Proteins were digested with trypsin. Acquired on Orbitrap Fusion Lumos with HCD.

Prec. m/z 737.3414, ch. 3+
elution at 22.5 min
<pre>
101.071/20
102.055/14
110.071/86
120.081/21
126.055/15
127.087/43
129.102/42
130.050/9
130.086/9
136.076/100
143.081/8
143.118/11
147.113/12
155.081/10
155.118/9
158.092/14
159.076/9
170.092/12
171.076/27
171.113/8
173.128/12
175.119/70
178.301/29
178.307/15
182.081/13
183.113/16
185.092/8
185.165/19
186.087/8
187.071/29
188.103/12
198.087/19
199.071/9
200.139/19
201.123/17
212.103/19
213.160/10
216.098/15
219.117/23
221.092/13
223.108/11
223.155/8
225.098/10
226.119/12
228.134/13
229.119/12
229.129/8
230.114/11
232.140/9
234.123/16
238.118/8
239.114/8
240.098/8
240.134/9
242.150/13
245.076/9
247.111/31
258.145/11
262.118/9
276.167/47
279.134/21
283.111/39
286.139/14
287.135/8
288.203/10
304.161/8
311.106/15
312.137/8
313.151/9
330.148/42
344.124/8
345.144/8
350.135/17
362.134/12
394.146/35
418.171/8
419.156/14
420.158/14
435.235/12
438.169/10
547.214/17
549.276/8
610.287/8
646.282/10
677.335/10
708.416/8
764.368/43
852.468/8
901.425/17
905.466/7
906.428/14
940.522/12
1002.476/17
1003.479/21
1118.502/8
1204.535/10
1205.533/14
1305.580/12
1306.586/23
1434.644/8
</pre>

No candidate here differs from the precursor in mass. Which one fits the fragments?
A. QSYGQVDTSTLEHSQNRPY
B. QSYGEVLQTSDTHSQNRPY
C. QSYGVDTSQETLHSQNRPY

Candidate B, QSYGEVLQTSDTHSQNRPY.

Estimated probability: 0.99
Assignments: a1 (101.071), immonium E (102.055), immonium H (110.071), immonium Y (136.076), y1 (182.081), a2 (188.103), b2-H2O (198.087), b2-NH3 (199.071), b2 (216.098), y2 (279.134), internal GEV (286.139), internal YGE (350.135), b3-NH3 (362.134), b4-H2O (418.171), b4-NH3 (419.156), y3 (435.235), b5-H2O (547.214), y4 (549.276), b6-H2O (646.282), y5 (677.335), y6 (764.368), y7 (901.425), y8 (1002.476), y8+i (1003.479), y10 (1204.535), y10+i (1205.533), y11 (1305.580)